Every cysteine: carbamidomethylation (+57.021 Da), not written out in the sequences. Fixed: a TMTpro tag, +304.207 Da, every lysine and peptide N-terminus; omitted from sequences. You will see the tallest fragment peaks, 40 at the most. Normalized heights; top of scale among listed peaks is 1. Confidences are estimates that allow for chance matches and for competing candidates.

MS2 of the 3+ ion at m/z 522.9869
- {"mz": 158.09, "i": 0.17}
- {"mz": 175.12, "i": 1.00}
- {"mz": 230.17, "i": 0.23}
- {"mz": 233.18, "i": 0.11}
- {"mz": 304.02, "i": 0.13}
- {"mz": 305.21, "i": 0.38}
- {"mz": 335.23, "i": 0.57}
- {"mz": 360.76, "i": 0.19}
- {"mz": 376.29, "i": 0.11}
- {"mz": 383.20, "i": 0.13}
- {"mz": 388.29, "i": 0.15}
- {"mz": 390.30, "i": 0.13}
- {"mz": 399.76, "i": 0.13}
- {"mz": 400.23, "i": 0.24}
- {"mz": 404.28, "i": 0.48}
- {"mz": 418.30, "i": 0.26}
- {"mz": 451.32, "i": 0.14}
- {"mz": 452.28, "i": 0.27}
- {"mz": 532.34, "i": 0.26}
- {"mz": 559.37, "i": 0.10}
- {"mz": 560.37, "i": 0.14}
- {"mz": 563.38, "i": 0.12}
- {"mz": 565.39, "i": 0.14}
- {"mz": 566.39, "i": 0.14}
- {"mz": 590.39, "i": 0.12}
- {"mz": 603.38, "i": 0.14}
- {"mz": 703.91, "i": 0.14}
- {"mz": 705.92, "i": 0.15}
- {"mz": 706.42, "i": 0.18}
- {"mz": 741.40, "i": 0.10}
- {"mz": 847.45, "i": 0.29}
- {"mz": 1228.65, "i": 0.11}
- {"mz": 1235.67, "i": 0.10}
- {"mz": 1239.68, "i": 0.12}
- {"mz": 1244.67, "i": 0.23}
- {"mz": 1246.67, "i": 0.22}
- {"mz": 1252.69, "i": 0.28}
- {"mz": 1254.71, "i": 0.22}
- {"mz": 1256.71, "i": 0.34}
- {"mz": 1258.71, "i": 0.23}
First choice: LNAEDIKR
Estimated probability: 99%
Modified residues: only the fixed ones
Theoretical neutral mass: 1565.9386 Da
Error: +0.1 ppm
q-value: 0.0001
Protein: ATP-citrate synthase (Acly, P16638)
Taxon: Rattus norvegicus
Measured neutral mass: 1565.939 Da
Order taken from the database: E4-D5, I6-K7
Peak annotations:
- y1-NH3, 158.09
- y1, 175.12
- tag ion, 305.21
- y3^2, 360.76
- a1, 390.30
- b1, 418.30
- b2, 532.34
- y2-NH3, 590.39
- b3, 603.38
- b5, 847.45

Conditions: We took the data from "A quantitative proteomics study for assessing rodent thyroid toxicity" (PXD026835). The biological material was derived from Rattus norvegicus. Sample conditions: strain: Wistar (RjHan:WI), male; material: liver; fraction: 2. Protease used: trypsin. Acquisition: HCD on Q Exactive HF.